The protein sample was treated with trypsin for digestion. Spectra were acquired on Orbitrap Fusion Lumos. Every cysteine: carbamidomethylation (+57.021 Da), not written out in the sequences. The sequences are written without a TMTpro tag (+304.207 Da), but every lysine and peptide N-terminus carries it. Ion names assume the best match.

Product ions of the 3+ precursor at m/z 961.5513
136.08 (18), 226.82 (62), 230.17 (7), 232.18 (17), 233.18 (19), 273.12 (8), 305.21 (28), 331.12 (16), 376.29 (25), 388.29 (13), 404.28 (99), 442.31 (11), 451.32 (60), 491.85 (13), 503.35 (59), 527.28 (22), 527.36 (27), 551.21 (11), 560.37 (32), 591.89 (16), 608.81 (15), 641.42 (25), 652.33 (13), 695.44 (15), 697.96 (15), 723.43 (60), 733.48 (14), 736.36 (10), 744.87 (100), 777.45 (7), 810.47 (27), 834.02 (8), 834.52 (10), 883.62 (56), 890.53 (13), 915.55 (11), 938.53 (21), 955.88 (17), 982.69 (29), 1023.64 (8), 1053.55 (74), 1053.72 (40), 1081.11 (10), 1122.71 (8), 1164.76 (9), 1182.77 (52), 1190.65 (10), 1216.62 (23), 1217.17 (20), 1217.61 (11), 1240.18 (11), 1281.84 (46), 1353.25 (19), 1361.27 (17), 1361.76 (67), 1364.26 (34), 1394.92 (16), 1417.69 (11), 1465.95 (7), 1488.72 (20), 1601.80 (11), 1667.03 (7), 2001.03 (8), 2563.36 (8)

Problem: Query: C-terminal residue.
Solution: It is lysine (K).

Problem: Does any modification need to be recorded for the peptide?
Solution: No, none to report.

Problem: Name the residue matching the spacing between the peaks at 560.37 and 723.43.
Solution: The peaks are 163.06 apart, matching tyrosine (Y) with residue mass 163.06.

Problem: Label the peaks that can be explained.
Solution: 451.32 (y(1)+), 883.62 (y(2)+), 442.31 (y(2)++), 982.69 (y(3)+), 491.85 (y(3)++), 1053.72 (y(4)+), 527.36 (y(4)++), 1182.77 (y(5)+), 591.89 (y(5)++), 1281.84 (y(6)+), 641.42 (y(6)++), 1394.92 (y(7)+), 697.96 (y(7)++), 1465.95 (y(8)+), 733.48 (y(8)++), 1667.03 (y(10)+), 834.02 (y(10)++), 915.55 (y(11)++), 1190.65 (y(16)++), 1240.18 (y(17)++), 404.28 (b(1)+), 503.35 (b(2)+), 560.37 (b(3)+), 723.43 (b(4)+), 810.47 (b(5)+), 938.53 (b(6)+), 1053.55 (b(7)+), 1216.62 (b(8)+), 1417.69 (b(10)+), 1488.72 (b(11)+), 1601.80 (b(12)+), 1164.76 (y(5)-H2O+), 376.29 (a(1)+), 695.44 (a(4)+), 955.88 (p-NH3+++), 273.12 (int(SNA)), 331.12 (int(SQD)), 136.08 (immonium Y), 305.21 (intact tag), 834.52 (y(10)++ isotope)

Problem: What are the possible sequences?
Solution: VVGYSQDYSNAIVEAVKK
Probability: 99%

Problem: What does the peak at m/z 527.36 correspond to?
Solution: The ion at m/z 527.36 is y(4)++, corresponding to the last 4 residues (AVKK), charge 2+.

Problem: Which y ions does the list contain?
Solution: y1, y2, y3, y4, y5, y6, y7, y8, y10, y11, y16 and y17.

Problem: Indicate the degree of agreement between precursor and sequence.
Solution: With a calculated m/z of 961.5530, the error comes to -1.7 ppm.

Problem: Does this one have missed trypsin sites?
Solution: Uncut after K17; total 1.